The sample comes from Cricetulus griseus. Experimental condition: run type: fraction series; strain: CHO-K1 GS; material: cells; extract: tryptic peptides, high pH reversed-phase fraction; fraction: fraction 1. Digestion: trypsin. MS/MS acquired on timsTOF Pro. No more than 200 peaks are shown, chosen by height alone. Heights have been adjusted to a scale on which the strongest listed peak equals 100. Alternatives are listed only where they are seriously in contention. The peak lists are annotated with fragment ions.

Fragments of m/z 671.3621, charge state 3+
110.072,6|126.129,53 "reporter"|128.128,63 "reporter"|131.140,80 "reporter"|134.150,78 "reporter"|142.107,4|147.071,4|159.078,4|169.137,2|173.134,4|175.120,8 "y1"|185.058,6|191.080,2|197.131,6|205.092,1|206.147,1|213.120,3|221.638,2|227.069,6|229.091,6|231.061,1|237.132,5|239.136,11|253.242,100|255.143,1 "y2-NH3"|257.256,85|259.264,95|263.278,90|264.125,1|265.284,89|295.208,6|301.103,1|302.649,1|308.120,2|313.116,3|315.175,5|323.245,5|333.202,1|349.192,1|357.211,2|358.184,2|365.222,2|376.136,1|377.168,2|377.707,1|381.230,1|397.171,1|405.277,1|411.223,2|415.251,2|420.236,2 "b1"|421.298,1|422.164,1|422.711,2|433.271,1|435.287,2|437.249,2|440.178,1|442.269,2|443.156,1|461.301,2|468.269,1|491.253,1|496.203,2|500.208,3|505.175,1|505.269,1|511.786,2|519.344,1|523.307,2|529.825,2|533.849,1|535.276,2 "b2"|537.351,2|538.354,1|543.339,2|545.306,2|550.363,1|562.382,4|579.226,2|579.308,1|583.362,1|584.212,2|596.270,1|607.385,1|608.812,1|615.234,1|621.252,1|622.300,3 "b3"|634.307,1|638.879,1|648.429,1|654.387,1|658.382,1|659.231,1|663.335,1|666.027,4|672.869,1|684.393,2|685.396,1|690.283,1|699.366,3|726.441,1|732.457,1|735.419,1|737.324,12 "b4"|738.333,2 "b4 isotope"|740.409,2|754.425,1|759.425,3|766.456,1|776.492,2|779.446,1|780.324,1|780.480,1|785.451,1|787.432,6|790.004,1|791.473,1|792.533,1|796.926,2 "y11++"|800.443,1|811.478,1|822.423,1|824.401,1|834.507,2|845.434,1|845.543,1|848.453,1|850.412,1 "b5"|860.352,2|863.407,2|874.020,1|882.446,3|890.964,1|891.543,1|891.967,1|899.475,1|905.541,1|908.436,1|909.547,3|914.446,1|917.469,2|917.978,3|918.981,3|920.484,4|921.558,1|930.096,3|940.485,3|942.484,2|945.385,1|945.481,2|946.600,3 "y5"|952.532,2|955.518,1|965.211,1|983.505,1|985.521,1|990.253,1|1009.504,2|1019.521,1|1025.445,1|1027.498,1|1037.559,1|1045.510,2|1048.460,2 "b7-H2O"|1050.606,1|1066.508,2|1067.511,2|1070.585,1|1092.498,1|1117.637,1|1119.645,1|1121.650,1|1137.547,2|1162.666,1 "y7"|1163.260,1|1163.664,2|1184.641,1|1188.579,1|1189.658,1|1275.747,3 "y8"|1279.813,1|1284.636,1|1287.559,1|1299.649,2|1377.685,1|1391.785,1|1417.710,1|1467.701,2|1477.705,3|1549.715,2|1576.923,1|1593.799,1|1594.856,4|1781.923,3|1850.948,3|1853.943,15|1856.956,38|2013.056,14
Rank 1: [TMTpro]-DDSDLSELEK[TMTpro]PR
Certainty: 0.90
Mods: a TMTpro tag on the N-terminus and a TMTpro tag on K10 | Calculated mass: 2011.0719 Da | Explained intensity: 27% | Source protein: Sister chromatid cohesion protein PDS5 homolog B isoform X10 (Pds5b, A0A9J7K4A5) | Taxon: Cricetulus griseus | Observed mass: 2011.064 Da | Order taken from the database: S6-E7, L8-P11